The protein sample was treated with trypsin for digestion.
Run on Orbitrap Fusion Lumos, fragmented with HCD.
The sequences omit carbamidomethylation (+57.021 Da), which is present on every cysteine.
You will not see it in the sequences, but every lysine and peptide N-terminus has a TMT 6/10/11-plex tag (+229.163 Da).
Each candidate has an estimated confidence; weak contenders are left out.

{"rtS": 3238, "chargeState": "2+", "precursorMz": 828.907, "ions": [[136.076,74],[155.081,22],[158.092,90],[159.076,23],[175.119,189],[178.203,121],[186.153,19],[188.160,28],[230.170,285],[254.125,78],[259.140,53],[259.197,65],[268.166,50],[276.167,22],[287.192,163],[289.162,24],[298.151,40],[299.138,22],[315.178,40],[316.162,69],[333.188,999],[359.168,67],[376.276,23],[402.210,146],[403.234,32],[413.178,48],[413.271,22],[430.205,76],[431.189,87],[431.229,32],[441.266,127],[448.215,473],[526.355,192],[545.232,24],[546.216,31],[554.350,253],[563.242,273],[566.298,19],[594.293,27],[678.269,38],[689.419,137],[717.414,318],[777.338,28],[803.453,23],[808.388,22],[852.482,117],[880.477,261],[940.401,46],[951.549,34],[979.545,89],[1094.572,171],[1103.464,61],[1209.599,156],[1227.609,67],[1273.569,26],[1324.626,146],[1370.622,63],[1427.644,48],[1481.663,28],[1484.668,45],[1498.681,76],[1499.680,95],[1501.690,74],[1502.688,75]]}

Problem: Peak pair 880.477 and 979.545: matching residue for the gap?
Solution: Gap: 99.068 | Match: valine (V) | Residue mass: 99.068

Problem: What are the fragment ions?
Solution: [(136.076, "Imm-Y"), (155.081, "int PG"), (158.092, "y1-17"), (159.076, "int GT"), (175.119, "y1"), (230.170, "cleaved tag"), (259.140, "y2-17"), (259.197, "a1"), (268.166, "int PGL"), (276.167, "y2"), (287.192, "b1"), (315.178, "y3-18"), (316.162, "y3-17"), (333.188, "y3"), (413.271, "a3"), (430.205, "y4-18"), (431.189, "y4-17"), (431.229, "int PGLY"), (441.266, "b3"), (448.215, "y4"), (526.355, "a4"), (545.232, "y5-18"), (546.216, "y5-17"), (554.350, "b4"), (563.242, "y5"), (594.293, "int PGLYY"), (678.269, "y6"), (689.419, "a5"), (717.414, "b5"), (777.338, "y7"), (852.482, "a6"), (880.477, "b6"), (940.401, "y8"), (951.549, "a7"), (979.545, "b7"), (1094.572, "b8"), (1103.464, "y9"), (1209.599, "b9"), (1273.569, "y11"), (1324.626, "b10"), (1370.622, "y12")]

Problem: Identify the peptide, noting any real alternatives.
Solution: GPGLYYVDDN[Deamidated]GTR
Confidence in the match: secure

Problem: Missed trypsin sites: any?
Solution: The peptide contains none.